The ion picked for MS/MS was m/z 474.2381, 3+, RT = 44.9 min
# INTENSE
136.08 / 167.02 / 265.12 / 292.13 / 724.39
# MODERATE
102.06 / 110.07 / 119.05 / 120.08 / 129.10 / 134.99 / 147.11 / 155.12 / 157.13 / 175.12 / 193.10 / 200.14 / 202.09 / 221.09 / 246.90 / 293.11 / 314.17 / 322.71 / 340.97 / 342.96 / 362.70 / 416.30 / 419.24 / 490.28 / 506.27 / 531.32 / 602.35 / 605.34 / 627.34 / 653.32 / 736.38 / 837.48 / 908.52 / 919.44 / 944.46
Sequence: YEGYALPHAIMR
Certainty: near certain, 99%
Modified residues: none
Bond coverage: 7 of 11
Precursor neutral mass: 1419.692 Da
Labelled peaks: y(1) = 175.12, y(3) = 419.24, y(4) = 490.28, y(5) = 627.34, y(5)^2 = 314.17, y(6) = 724.39, y(6)^2 = 362.70, y(7) = 837.48, y(8) = 908.52, a(2) = 265.12, int GY-CO = 193.10, int GY = 221.09, int GYA = 292.13, immonium E = 102.06, immonium H = 110.07, immonium Y = 136.08

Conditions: Material from Homo sapiens was analysed. Conditions of this sample: run type: fraction series; material: ureter tissue; clinical group: healthy; extract: whole tissue protein extract, OFFGel isoelectric focusing prefractionation, tryptic digest; method: Q Exactive, 120 min reversed-phase gradient, DDA; fraction: OFFGel fraction 4. Fragmented using HCD.